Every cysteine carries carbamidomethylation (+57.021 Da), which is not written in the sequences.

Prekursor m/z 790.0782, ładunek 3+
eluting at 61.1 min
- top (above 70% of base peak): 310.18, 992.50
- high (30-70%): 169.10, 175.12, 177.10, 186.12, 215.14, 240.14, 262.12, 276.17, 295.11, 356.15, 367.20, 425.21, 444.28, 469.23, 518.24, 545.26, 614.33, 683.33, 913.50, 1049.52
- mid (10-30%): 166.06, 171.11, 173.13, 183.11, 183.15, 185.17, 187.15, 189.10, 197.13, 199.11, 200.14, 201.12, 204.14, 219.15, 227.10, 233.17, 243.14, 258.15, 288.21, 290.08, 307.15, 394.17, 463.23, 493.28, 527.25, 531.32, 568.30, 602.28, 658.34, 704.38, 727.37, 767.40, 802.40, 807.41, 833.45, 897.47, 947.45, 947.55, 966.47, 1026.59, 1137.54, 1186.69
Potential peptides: none found

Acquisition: The sample analysed here came from Homo sapiens. Sample details: strain: MDA-MB-231; material: conditioned medium (secretome); health: breast cancer; time: 48 h conditioning. The sample was digested using trypsin. Acquisition was done on Q Exactive HF.